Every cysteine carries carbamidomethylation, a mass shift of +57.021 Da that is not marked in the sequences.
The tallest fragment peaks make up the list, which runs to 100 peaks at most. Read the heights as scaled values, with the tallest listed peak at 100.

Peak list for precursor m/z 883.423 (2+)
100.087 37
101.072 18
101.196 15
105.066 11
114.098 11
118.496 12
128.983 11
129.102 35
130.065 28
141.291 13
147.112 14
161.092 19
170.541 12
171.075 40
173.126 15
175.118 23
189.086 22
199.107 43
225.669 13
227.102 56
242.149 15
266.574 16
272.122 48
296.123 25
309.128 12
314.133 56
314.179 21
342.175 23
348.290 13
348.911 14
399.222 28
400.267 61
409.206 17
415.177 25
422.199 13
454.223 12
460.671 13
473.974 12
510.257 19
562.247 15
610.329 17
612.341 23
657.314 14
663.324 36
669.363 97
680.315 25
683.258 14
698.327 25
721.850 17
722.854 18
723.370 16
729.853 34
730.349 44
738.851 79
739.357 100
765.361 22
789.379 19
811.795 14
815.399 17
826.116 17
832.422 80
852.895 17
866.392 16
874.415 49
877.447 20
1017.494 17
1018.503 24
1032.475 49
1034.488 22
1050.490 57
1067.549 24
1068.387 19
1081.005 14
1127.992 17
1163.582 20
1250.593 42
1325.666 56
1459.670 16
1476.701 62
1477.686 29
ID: TSTPESIW[Dioxidation]YGPDRPK
Conf.: strong
PTMs: dioxidation on W8
Molecular formula: C78H116N20O27
Calculated mass: 1764.8319 Da
Explained intensity: 57%
Backbone bonds with an ion: 10 of 14
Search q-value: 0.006
From protein: Chlorophyll a-b binding protein, chloroplastic (AXG93_2886s1110, A0A176WMR9)
Location: 44-58
Species: Marchantia polymorpha
Stretches of unproven order: T1-S2, P4-E5, P11-D12, R13-P14
What each peak is: y1-18 = 129.102, y1 = 147.112, a2 = 161.092, b2-18 = 171.075, b2 = 189.086, TP internal = 199.107, PE internal = 227.102, b3-18 = 272.122, PES-18 internal = 296.123, PES internal = 314.133, y3 = 400.267, STPE internal = 415.177, y5 = 612.341, y6 = 669.363, b7-18 = 698.327, y12-18^2+ = 729.853, y12-17^2+ = 730.349, y12^2+ = 738.851, y12^2+ 13C = 739.357, y13^2+ = 789.379, y7-17 = 815.399, y7 = 832.422, precursor-18^2+ = 874.415, y8-18 = 1032.475, y8 = 1050.490, y9 = 1163.582, y10 = 1250.593, y12-17 = 1459.670, y12 = 1476.701

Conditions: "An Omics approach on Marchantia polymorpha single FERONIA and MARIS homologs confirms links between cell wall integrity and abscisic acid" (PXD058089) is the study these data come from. The sample comes from Marchantia polymorpha. Recorded for this sample: run type: fraction series; material: thallus with rhizoids; pooled conditions: Tak-1, Tak-2, Mpfer-1, Mpmri-1; extract: strong cation exchange fractionation; fraction: SCX fraction 8. Enzyme: trypsin. Note that the data were acquired on Q Exactive Plus with HCD fragmentation.